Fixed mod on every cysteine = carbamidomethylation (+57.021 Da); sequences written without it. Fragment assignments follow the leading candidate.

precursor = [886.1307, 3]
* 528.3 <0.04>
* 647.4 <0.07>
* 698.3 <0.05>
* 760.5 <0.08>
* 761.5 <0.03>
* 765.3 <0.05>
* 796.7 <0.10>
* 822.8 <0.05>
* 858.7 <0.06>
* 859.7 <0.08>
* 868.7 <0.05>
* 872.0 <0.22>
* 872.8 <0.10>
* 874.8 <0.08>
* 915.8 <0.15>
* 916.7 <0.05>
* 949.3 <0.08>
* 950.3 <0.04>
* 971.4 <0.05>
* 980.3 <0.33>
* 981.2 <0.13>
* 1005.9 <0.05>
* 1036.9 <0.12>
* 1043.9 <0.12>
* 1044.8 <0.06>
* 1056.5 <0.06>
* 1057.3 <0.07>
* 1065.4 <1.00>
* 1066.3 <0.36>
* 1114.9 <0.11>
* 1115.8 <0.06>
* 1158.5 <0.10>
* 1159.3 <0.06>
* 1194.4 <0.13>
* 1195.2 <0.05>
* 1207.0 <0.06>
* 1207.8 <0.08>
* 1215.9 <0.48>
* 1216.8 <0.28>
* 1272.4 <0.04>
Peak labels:
mz,ion
1065.4,y19++
1215.9,y22++
980.3,y17++
915.8,y16++
1036.9,y18++
1114.9,y20++
1158.5,y21++
760.5,y7
949.3,b17++
859.7,y8
647.4,y6
765.3,y13++
1005.9,b18++
822.8,y14++
528.3,b5
1272.4,y23++
761.5,y7 isotope
Putative peptide: ILDSVGIEADDDRLNK[+43.0058]VISELNGK
Confidence: fair, 75%
Measured neutral mass: 2655.370 Da

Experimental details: Organisms in this study: Homo sapiens and Mus musculus. Sample conditions: method: CID, ion trap MS/MS peak list (MaxQuant). Enzymatic digestion was performed using trypsin. The fragment scans are low resolution (about ±0.5 m/z).